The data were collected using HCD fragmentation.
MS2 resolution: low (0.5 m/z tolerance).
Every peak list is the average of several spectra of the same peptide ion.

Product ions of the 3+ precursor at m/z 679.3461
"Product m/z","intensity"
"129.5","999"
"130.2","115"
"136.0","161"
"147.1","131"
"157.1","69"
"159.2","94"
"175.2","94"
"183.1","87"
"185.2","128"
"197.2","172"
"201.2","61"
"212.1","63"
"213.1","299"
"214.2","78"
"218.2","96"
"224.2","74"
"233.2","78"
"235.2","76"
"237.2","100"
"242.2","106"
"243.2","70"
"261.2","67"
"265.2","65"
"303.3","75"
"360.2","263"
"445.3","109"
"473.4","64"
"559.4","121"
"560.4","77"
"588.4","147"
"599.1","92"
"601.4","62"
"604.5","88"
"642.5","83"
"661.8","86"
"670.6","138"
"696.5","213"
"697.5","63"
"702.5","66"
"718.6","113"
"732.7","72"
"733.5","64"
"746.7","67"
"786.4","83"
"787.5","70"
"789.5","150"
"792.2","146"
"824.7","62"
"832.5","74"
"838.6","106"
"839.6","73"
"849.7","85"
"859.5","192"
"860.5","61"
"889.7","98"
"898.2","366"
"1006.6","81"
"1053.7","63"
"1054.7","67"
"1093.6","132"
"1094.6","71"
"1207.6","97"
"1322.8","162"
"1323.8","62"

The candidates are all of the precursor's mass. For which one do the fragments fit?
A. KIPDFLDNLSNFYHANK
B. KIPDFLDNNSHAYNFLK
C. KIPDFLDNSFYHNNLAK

C

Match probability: 0.99
Explained peaks:
  147.1 y1
  218.2 y2
  445.3 y4
  559.4 y5
  859.5 y7
  1006.6 y8
  1093.6 y9
  1207.6 y10
  604.5 y10^2+
  1322.8 y11
  718.6 y12^2+
  792.2 y13^2+
  849.7 y14^2+
  898.2 y15^2+
  599.1 y15^3+
  242.2 b2
  601.4 b5
  130.2 y1-NH3
  201.2 y2-NH3
  224.2 b2-H2O
  661.8 y11^2+ or b11-H2O^2+
  696.5 y6 or b6-H2O
  136.0 immonium Y
  860.5 y7 M+1
  1094.6 y9 M+1
  1323.8 y11 M+1